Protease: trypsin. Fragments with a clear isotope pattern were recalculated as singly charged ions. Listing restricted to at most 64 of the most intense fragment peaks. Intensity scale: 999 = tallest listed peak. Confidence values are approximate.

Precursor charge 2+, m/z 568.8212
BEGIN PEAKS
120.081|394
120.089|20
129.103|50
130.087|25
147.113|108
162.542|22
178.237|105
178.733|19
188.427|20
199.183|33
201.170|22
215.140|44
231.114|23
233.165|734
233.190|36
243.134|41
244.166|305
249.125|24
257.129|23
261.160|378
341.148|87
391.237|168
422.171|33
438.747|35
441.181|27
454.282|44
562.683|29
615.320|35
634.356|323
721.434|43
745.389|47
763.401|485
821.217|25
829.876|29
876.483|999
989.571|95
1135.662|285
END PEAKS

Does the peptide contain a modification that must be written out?
No modifications to list.

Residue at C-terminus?
The residue is lysine (K).

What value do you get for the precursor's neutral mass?
1135.628 Da [(m/z − 1.00728) × 2].

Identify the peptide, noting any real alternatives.
FLLEGSVFPK
Assignment confidence: 0.99

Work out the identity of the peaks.
147.113 y1 | 244.166 y2 | 391.237 y3 | 634.356 y6 | 763.401 y7 | 876.483 y8 | 438.747 y8 2+ | 989.571 y9 | 261.160 b2 | 129.103 y1-H2O | 130.087 y1-NH3 | 745.389 y7-H2O | 233.165 a2 | 215.140 int. LE-CO | 243.134 int. LE | 120.081 imm F

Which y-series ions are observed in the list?
y1, y2, y3, y6, y7, y8 and y9.

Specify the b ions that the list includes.
b2.

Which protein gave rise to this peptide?
RNA helicase (LOC113494093, A0A7E5VI89, Trichoplusia ni), residues 1105 to 1114.